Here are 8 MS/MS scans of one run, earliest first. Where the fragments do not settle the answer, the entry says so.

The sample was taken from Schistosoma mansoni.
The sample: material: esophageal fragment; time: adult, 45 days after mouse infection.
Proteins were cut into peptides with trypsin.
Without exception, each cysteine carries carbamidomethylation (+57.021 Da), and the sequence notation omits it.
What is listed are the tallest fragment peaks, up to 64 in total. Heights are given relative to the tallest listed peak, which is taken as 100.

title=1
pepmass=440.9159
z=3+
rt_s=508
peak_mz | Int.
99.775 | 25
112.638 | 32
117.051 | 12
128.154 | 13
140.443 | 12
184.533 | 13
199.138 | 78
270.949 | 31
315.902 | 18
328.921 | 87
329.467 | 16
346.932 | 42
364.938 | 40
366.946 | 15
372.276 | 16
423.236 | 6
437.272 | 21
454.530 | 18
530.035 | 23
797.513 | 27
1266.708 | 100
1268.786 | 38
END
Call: TMKKQNTLQTK
Confidence: tentative
Explained peaks: no ion series assigned

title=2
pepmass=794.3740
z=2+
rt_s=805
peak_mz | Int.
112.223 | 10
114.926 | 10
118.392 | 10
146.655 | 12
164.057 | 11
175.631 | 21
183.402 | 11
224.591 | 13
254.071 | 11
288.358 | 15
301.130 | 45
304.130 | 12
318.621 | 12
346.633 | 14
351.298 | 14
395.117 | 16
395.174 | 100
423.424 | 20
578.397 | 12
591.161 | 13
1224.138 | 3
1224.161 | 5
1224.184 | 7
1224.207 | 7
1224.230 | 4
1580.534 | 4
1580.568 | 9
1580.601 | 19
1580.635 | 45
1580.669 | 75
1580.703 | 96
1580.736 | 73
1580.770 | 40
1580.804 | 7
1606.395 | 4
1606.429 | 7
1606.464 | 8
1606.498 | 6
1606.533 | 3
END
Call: unknown

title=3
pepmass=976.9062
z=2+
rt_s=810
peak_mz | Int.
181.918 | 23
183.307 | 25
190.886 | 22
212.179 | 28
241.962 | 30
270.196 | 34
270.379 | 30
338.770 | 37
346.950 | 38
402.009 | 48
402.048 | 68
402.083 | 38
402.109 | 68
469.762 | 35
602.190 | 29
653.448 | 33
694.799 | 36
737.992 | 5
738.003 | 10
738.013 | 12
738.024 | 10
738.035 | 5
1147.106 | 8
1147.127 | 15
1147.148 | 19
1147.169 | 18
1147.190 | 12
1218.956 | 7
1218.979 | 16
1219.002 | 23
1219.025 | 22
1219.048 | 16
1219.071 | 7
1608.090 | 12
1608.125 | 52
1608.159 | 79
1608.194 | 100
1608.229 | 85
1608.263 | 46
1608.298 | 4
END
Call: unassigned

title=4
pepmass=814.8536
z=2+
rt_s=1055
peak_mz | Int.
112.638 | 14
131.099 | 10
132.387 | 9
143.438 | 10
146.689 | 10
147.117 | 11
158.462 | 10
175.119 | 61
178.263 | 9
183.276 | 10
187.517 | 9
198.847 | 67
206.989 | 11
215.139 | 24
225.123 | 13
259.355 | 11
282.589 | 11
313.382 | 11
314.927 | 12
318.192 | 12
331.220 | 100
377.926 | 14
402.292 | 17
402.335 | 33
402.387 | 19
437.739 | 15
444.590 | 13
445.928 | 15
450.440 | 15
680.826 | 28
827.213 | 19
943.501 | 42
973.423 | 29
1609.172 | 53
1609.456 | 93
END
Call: no confident match

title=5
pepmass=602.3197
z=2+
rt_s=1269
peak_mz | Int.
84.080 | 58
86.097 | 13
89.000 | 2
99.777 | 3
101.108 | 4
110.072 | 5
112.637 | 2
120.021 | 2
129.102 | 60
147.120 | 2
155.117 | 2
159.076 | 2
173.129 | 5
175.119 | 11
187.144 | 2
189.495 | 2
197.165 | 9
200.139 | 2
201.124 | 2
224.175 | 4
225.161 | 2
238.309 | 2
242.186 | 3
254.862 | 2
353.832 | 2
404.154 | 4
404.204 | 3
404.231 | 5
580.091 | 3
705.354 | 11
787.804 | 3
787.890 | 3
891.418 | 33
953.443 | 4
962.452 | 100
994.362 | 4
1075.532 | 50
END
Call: KLQKDGSGNEK
Confidence: doubtful
Explained peaks:
962.452 y9+
1075.532 y10+
242.186 b2+
129.102 y1-H2O+
224.175 b2-H2O+
225.161 b2-NH3+
101.108 a1+
84.080 immonium K-NH3
86.097 immonium L/I

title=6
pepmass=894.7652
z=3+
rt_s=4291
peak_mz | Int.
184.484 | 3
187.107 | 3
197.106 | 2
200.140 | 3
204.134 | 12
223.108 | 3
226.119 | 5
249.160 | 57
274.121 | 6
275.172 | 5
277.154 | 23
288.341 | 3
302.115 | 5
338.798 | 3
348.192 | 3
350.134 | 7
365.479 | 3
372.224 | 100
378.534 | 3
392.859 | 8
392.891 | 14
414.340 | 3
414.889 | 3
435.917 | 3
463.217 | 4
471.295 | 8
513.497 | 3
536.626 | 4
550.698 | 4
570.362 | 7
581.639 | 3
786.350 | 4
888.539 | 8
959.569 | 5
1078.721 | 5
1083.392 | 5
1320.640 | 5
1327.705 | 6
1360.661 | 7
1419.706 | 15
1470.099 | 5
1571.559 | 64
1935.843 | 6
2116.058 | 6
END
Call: no peptide assigned

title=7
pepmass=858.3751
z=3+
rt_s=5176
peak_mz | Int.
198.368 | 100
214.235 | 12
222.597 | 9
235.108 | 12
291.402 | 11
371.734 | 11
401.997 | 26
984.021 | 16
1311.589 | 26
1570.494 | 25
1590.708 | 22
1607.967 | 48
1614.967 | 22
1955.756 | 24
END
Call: unidentified

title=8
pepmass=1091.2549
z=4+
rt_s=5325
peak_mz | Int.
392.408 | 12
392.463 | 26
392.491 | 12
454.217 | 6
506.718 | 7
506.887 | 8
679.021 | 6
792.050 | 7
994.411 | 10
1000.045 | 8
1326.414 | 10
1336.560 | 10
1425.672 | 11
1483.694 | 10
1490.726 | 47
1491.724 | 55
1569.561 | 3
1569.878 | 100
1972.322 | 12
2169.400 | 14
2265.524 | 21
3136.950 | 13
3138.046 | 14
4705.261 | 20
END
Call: no reliable match